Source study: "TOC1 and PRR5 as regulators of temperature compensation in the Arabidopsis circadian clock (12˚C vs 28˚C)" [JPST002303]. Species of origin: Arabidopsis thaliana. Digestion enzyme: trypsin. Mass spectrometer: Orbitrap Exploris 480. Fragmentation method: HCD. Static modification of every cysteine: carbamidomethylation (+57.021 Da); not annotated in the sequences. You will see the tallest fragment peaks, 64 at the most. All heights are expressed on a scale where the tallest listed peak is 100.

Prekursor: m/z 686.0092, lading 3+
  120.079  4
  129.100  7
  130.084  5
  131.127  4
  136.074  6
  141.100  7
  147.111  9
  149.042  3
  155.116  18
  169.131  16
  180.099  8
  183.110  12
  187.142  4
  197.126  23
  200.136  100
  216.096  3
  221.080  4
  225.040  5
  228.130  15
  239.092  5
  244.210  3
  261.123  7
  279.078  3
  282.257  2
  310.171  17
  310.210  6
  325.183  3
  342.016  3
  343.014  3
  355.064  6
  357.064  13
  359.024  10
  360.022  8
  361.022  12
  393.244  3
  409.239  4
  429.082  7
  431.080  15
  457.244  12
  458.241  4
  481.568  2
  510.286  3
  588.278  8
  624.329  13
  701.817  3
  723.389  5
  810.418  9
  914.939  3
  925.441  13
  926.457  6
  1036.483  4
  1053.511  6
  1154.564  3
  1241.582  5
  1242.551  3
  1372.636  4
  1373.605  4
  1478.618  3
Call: NIPVIM(+15.99)MSTQDSVNTVYK
Confidence: moderate
Next best: NIPVIMM(+15.99)STQDSVNTVYK, very weak
Observed mass: 2055.006 Da
Fragment assignments under the best match: 147.111 y1+, 310.171 y2+, 409.239 y3+, 510.286 y4+, 624.329 y5+, 723.389 y6+, 810.418 y7+, 925.441 y8+, 1053.511 y9+, 1154.564 y10+, 1241.582 y11+, 1372.636 y12+, 914.939 y16++, 228.130 b2+, 325.183 b3+, 129.100 y1-H2O+, 130.084 y1-NH3+, 1036.483 y9-NH3+, 200.136 a2+, 169.131 int PV-CO, 197.126 int PV, 216.096 int NT, 261.123 int IM(+15.99), 279.078 int M(+15.99)M, 310.210 int IPV, 457.244 int PVIM(+15.99), 588.278 int PVIM(+15.99)M, 136.074 imm. Y